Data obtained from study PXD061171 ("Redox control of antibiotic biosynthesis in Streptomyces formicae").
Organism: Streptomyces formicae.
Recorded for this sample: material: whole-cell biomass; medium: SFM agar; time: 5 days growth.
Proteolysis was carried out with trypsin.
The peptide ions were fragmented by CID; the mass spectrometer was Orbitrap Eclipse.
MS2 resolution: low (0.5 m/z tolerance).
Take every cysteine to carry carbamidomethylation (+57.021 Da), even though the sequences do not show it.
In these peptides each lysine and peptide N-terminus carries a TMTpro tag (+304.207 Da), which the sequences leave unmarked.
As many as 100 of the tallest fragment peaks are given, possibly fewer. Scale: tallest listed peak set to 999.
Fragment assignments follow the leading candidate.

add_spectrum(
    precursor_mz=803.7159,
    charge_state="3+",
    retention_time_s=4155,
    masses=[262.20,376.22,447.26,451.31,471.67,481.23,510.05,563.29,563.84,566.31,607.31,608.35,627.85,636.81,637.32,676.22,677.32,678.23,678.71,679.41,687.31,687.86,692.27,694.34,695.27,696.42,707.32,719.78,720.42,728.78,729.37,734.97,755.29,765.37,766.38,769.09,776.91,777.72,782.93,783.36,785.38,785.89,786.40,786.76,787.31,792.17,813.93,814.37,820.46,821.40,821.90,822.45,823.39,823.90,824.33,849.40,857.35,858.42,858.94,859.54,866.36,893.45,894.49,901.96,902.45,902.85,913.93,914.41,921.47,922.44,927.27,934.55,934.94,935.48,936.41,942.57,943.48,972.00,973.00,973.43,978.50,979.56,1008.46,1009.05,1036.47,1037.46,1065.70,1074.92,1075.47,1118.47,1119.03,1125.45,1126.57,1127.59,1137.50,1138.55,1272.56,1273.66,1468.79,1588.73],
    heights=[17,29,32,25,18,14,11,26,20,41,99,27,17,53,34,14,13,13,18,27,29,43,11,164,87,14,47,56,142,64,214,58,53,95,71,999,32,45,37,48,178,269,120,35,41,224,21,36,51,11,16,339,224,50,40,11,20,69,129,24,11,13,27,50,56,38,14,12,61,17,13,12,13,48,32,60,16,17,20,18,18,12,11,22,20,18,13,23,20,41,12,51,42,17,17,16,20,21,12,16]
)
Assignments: 376.22 (y3); 447.26 (y4); 607.31 (y5); 608.35 (y5 13C); 679.41 (a4); 687.31 (b10 2+); 694.34 (y6); 695.27 (y6 13C); 765.37 (y7); 785.38 (b12-H2O 2+); 813.93 (b13-H2O 2+); 820.46 (b5); 821.40 (b5 13C); 822.45 (y8); 823.39 (y8 13C); 858.42 (b14 2+); 901.96 (b15 2+); 921.47 (b6); 922.44 (b6 13C); 935.48 (y9); 936.41 (y9 13C); 1272.56 (b9)
Suggested sequence: GTEDITGFM(+15.99)TTLGASCANSR
Confidence in the match: 99%
Modified residues: oxidation on M9; Formula: C92[13C]7H162N26[15N]2O37S2; Precursor error: -0.6 ppm; Share of listed intensity explained: 30%; Protein: RNA polymerase sigma-70 factor (KY5_5026c, A0A291QEY7); Order not shown by the fragments: G1-I5, G7-M9, N18-R20